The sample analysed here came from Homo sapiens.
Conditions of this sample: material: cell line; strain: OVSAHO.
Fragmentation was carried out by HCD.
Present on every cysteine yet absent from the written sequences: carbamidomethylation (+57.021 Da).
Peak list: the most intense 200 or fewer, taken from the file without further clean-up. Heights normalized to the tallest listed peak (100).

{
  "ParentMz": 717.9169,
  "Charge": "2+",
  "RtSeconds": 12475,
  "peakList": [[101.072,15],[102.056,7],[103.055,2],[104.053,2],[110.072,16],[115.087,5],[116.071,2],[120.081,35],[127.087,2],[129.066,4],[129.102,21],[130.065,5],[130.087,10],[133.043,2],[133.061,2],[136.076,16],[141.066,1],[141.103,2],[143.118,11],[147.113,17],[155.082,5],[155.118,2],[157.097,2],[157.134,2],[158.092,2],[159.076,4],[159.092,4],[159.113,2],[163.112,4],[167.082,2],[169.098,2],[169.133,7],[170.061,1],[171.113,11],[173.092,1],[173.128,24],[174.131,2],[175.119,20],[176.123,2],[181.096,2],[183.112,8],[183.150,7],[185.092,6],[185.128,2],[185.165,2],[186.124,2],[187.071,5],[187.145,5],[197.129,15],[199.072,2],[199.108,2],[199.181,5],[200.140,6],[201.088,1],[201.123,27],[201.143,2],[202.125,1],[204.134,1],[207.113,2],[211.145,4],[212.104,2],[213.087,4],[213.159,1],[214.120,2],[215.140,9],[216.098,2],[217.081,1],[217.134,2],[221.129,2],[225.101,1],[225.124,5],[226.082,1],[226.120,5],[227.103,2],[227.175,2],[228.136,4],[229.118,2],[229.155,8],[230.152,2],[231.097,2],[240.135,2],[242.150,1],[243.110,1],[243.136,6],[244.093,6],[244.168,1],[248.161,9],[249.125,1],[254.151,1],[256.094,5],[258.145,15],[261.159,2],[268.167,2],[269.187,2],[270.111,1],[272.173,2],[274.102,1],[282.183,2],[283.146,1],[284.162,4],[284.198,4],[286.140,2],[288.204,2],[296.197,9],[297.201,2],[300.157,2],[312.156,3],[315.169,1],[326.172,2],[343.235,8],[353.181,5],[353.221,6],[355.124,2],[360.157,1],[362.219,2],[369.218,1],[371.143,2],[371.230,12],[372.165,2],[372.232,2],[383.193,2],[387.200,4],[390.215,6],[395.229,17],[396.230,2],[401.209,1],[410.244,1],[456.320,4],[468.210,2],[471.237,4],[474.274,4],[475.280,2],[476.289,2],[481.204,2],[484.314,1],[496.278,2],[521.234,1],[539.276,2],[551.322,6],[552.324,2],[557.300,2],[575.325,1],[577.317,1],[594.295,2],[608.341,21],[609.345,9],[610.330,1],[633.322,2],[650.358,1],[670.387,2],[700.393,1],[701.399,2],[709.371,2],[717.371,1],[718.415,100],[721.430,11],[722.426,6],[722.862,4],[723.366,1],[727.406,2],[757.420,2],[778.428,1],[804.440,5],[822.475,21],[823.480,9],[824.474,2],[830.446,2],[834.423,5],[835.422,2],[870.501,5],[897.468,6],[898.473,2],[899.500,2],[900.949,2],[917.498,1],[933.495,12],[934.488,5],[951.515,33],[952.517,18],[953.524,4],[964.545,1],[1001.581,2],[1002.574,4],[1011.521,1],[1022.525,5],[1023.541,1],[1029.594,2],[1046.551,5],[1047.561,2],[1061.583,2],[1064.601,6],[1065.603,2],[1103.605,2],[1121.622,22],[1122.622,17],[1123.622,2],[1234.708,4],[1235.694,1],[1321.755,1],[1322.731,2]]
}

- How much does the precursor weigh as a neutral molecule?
  Taking the proton mass 1.00728 off the m/z and then multiplying by 2 gives 1433.819 Da.

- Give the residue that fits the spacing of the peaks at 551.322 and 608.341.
  Subtraction gives 57.019, which matches the residue mass of glycine (G) (57.021).

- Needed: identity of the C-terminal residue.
  Lysine, K.

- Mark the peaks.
  102.056 = imm. E, 120.081 = imm. F, 129.102 = y1-H2O, 130.087 = y1-NH3, 143.118 = internal LG-CO, 147.113 = y1, 157.097 = internal GV, 171.113 = internal LG, 173.128 = a2, 174.131 = a2 13C, 183.112 = b2-H2O, 187.145 = internal TL-CO, 197.129 = internal TL-H2O, 201.123 = b2, 202.125 = b2 13C, 213.087 = internal ET-H2O, 214.120 = internal GGV, 215.140 = internal TL, 221.129 = internal FT-CO, 225.124 = internal IE-H2O, 228.136 = internal LGG, 230.152 = y2-H2O, 231.097 = internal ET, 240.135 = internal SLG-H2O, 243.136 = internal IE, 248.161 = y2, 249.125 = internal FT, 258.145 = internal SLG, 284.198 = internal LGI, 296.197 = b3-H2O, 297.201 = b3-H2O 13C, 300.157 = internal GIE, 343.235 = a4, 353.221 = b4-H2O, 371.230 = b4, 372.232 = b4 13C, 395.229 = y3, 396.230 = y3 13C, 456.320 = a5, 476.289 = y4-H2O, 484.314 = b5, 551.322 = y5, 552.324 = y5 13C, 608.341 = y6, 609.345 = y6 13C, 721.430 = y7, 822.475 = y8, 823.480 = y8 13C, 951.515 = y9, 952.517 = y9 13C, 953.524 = y9 13C2, 1064.601 = y10, 1065.603 = y10 13C, 1103.605 = y11-H2O, 1121.622 = y11, 1122.622 = y11 13C, 1123.622 = y11 13C2, 1234.708 = y12

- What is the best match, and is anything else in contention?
  LSLGIETLGGVFTK, probability 0.99

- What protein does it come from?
  Stress-70 protein, mitochondrial (HSPA9, P38646), residues 443 to 456.

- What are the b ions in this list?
  b2, b4 and b5.